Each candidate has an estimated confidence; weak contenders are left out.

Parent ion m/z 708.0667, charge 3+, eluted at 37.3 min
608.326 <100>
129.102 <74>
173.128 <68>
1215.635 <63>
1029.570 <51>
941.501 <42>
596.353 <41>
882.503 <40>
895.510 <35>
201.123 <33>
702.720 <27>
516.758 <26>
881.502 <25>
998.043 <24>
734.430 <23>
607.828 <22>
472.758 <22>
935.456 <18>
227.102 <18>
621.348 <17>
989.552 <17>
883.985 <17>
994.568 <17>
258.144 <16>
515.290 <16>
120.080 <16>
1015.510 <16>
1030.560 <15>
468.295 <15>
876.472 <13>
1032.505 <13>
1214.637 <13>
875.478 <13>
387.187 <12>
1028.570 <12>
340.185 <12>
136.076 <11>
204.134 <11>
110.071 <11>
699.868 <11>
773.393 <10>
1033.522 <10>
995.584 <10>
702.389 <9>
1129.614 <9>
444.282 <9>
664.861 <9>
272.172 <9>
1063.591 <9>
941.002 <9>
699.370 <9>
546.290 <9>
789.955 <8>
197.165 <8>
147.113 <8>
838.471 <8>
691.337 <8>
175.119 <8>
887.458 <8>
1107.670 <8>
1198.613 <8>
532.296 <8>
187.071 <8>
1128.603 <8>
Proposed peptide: KLDGMDILELVGNKGAPVPR, probability 90%
Elemental formula: C93H160N26O28S
Calculated mass: 2121.1616 Da
Precursor mass error: +7.8 ppm
Explained intensity: 18%
Cleavages seen: 11 of 19
Source protein: Sulfatase (Amuc_1182, B2URC2)
Location: 353-372
Residues the ladder does not order: K1-L2, D3-I7, L8-E9, G12-N13, G15-A16
Assignments: y6 at 596.353, y9 at 895.510, y10 at 994.568, b9 at 1015.510, y4 at 468.295, b17++ at 876.472, b3-NH3 at 340.185, b13++ at 699.868, b7 at 773.393, parent-NH3+++ at 702.389, b10 M+1 at 1129.614, y2 at 272.172, y18++ at 941.002, y1 at 175.119, y11 at 1107.670, b10 at 1128.603
Likely also present: SLGEFFLNRFGK, charge 2, m/z 707.88; its peaks: y1 at 147.113, b2 at 201.123, y2 at 204.134, b3 at 258.144, b4 at 387.187, y5 at 621.348, y6 at 734.430, y7 at 881.502, y8 at 1028.570, y10 at 1214.637

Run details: Sample from Akkermansia muciniphila ATCC BAA-835. Conditions of this sample: strain: MucT (ATCC BAA-835); material: cells; medium: basal medium; treatment: vehicle control; time: 12 h. The sample was digested using trypsin. Acquired on Orbitrap Exploris 480 with HCD.